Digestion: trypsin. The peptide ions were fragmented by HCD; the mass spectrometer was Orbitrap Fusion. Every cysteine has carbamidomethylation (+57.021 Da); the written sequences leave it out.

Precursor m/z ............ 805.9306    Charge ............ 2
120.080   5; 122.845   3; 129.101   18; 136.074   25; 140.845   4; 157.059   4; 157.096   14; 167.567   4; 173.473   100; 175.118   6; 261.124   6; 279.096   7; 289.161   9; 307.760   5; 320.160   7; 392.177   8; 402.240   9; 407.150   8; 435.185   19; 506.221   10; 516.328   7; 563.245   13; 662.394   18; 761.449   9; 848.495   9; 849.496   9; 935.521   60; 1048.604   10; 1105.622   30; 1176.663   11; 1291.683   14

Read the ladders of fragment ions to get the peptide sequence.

The precursor ion at m/z 805.9306 carries charge 2+, so its neutral mass is 1609.847 Da.

y series | from C-terminus | start H2O + H+ (19.018):
y1 175.118: +156.100 = R
y2 289.161: +114.043 = N
y3 402.240: +113.079 = L/I
y5 662.394: +260.154 = a gap that could be F + L/I
y6 761.449: +99.055 = V
y7 848.495: +87.046 = S
y8 935.521: +87.026 = S
y9 1048.604: +113.083 = L/I
y10 1105.622: +57.018 = G
y11 1176.663: +71.041 = A
y12 1291.683: +115.020 = D
From the final y ion to the full peptide (MH+): 319.17 = a gap that could be R + Y

b ions, from the N-terminus, starting at a proton (1.007):
b? 157.096: +156.089 = a gap that could be R, or G + V
b? 320.160: +163.064 = Y
b? 435.185: +115.025 = D
b? 506.221: +71.036 = A
b? 563.245: +57.024 = G

Result: [156.089]YDAGLSSV[260.154]LNR, incomplete where a mass is shown. L stands for leucine or isoleucine, which have the same mass.

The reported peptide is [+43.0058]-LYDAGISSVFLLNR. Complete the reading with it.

Gap 156.089 -> [+43.0058]-L (156.090)
Gap 260.154 -> FL (260.152)
Whole peptide: calculated 1609.846 Da, measured 1609.847.

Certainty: 90%
Peaks accounted for:
* 120.080 = Imm-F
* 129.101 = a1
* 136.074 = Imm-Y
* 157.096 = b1
* 175.118 = y1
* 279.096 = int(YD)
* 289.161 = y2
* 320.160 = b2
* 402.240 = y3
* 407.150 = int(YDAG)
* 435.185 = b3
* 506.221 = b4
* 563.245 = b5
* 662.394 = y5
* 761.449 = y6
* 848.495 = y7
* 849.496 = y7 isotope
* 935.521 = y8
* 1048.604 = y9
* 1105.622 = y10
* 1176.663 = y11
* 1291.683 = y12